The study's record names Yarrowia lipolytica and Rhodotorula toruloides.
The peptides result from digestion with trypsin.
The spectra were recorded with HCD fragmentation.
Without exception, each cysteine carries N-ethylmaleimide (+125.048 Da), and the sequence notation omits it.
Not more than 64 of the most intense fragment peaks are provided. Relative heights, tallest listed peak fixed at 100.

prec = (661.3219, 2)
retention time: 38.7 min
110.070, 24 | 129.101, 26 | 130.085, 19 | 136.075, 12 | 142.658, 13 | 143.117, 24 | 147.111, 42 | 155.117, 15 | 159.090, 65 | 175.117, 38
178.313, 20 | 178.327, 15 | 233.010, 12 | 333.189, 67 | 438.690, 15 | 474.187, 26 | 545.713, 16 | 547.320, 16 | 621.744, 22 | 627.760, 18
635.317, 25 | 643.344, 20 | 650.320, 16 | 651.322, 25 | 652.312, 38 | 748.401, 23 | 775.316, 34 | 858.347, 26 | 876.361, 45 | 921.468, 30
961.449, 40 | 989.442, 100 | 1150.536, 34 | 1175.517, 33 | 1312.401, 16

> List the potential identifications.
1. RSDDTAETLWK, 99%

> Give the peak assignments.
[(147.11, "y1"), (333.19, "y2"), (547.32, "y4"), (474.19, "b4"), (775.32, "b7"), (876.36, "b8"), (438.69, "b8(2+)"), (989.44, "b9"), (1175.52, "b10"), (129.10, "y1-H2O"), (130.09, "y1-NH3"), (858.35, "b8-H2O"), (961.45, "a9"), (652.31, "parent-H2O(2+)"), (159.09, "imm. W")]

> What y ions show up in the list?
y1, y2 and y4.